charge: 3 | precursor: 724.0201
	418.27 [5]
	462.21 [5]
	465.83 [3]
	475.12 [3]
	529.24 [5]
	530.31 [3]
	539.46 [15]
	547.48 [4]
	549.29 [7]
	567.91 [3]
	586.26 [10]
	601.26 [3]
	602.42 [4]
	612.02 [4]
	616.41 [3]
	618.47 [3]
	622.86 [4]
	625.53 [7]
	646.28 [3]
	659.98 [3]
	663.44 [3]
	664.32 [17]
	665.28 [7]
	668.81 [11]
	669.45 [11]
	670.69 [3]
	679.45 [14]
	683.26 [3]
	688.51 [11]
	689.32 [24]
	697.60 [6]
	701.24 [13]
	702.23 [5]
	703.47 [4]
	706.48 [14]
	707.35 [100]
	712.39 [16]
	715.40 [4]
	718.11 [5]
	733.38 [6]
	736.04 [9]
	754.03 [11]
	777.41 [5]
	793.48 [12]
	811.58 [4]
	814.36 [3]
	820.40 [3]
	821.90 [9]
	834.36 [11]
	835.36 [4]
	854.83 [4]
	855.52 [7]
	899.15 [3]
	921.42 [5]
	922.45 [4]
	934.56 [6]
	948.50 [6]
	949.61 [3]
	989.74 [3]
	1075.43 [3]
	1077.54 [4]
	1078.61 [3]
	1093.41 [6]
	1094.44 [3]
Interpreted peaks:
462.21  y4
549.29  y5 +S
664.32  y6 +D
777.41  y7 +L
834.36  y8 +G
921.42  y9 +S
1093.41  y11 +GD
418.27  b1 +(tmtpro)-L
618.47  b3 +SL
733.38  b4 +D
820.40  b5 +S
948.50  b6 +Q
1077.54  b7 +E
539.46  b7^2
668.81  b10^2 +GDS
754.03  b12^2 +GL
646.28  y6-H2O
715.40  b4-H2O
688.51  b11-H2O^2
665.28  y6 13C
835.36  y8 13C
922.45  y9 13C
949.61  b6 13C
1078.61  b7 13C
1094.44  y11 13C
Putative peptide: (tmtpro)-LSLDSQEGDSGLDSGTER [near certain]
Share of listed intensity explained: 32%; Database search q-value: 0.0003; Protein match: Rho guanine nucleotide exchange factor 11 (ARHGEF11, O15085); Protein positions: 212-229; Neutral mass: 2169.038 Da; Residues the ladder does not order: S2-L3, G8-D9, G15-R18

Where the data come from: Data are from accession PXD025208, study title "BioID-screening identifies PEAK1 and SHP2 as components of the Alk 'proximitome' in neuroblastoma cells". Taxon: Homo sapiens. Sample details: strain: neuroblastoma cell line expressing inducible ALK-BirA*; material: cells; extract: streptavidin pull-down of biotinylated proteins. The protein sample was treated with trypsin for digestion. Peptides were fragmented with CID and the spectra were recorded on Orbitrap Fusion Lumos. Expect fragment mass errors of up to 0.5 m/z.